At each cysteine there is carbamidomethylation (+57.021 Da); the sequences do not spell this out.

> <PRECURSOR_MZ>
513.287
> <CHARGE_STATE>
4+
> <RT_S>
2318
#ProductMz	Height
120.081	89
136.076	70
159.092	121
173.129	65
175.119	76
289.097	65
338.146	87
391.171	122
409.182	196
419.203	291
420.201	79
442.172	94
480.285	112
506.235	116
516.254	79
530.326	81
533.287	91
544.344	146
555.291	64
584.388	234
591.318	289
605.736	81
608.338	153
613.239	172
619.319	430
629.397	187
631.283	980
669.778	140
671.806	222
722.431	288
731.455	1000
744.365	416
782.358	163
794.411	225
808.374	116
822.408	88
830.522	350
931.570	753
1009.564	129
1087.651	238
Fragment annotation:
175.119,y_1
584.388,y_5
731.455,y_6
830.522,y_7
931.570,y_8
1087.651,y_10
338.146,b_3
409.182,b_4
506.235,b_5
619.319,b_6
391.171,b_4-H2O
289.097,internal-CAG
120.081,F immonium
Possible identities:
1) EHAAPLLCAGVTVFAPLKR (near certain, 99%)
Matched intensity: 43%
Bond coverage: 10 of 18
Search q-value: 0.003
Protein: Enoyl reductase (ER) domain-containing protein (PPAR00522_LOCUS15430, A0A7S0VAU5)
Location: 225-243

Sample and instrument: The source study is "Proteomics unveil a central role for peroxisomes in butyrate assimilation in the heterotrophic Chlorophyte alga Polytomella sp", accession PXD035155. Organism(s): Polytomella sp. SAG 198.80. Sample details: strain: SAG 198.80; material: cells; medium: HBP medium with butyrate (1 gC/L); time: exponential growth phase. Proteolytic enzyme: trypsin. Measured on Q Exactive HF.